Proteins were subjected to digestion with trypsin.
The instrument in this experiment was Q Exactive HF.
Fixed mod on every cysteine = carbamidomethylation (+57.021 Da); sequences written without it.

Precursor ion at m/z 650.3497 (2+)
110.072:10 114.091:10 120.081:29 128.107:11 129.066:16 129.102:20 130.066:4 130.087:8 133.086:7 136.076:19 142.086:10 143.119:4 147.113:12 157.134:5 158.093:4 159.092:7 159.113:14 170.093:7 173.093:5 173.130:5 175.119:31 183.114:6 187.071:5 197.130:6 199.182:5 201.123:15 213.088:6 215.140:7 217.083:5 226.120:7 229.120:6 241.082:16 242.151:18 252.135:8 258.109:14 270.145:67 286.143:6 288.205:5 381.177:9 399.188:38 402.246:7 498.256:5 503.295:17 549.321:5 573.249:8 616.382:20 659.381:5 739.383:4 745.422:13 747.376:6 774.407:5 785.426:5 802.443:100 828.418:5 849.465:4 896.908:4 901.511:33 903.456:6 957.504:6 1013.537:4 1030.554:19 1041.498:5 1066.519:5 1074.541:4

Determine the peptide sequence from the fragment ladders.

The neutral mass of the precursor (m/z 650.3497, 2+) is 1298.685 Da.

The y ladder begins at 19.018 (water plus a proton) and is read from the C-terminus:
y1 175.119: +156.101 = R
y2 288.205: +113.086 = L/I
y3 402.246: +114.041 = N
y4 503.295: +101.049 = T
y5 616.382: +113.087 = L/I
y6 745.422: +129.040 = E
y7 802.443: +57.021 = G
y8 901.511: +99.068 = V
y9 1030.554: +129.043 = E
Beyond the last y ion, up to the whole peptide (MH+): 269.14 = unidentified residues

b series, N-terminal residue first, counted from a proton (1.007):
b1 142.086: +141.079 = L/I with the terminal +27.99
b2 270.145: +128.059 = Q
b3 399.188: +129.043 = E
b4 498.256: +99.068 = V

The match is [Formyl]-IQEVGEITNLR (calculated mass 1298.683 Da). Telling L from I takes more than these masses.

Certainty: fairly confident
Annotated peaks: a1+ = 114.091; b1+ = 142.086; y1-NH3+ = 158.093; y1+ = 175.119; int(GE) = 187.071; int(IT-H2O) = 197.130; int(EV-CO) = 201.123; int(IT) = 215.140; int(EV) = 229.120; a2+ = 242.151; b2-H2O+ = 252.135; int(QE) = 258.109; b2+ = 270.145; y2+ = 288.205; b3-H2O+ = 381.177; b3+ = 399.188; y3+ = 402.246; b4+ = 498.256; y4+ = 503.295; y5+ = 616.382; y6+ = 745.422; y7+ = 802.443; y8+ = 901.511; y9-NH3+ = 1013.537; y9+ = 1030.554